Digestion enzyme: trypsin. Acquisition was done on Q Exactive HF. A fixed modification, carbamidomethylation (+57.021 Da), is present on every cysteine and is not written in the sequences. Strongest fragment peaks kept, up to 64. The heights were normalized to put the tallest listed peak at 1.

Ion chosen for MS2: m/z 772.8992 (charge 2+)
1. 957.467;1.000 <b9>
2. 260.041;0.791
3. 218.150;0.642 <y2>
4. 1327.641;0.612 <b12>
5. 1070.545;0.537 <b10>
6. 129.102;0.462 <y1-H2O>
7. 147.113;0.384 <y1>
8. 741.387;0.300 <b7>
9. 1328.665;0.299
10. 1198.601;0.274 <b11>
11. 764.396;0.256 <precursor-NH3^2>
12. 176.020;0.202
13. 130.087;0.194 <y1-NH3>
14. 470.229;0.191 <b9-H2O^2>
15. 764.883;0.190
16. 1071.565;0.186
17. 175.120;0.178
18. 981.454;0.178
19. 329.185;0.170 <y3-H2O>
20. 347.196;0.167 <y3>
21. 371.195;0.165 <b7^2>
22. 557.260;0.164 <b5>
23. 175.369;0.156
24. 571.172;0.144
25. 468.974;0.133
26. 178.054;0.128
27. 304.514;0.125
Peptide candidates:
- RAEAELASELQEAK (near certain)
Mods: none
Calculated mass: 1543.7842 Da
Precursor mass error: -0.2 ppm
Matched intensity: 67%
Bond coverage: 7 of 13
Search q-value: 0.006
Order not shown by the fragments: R1-E5, L6-A7, S8-E9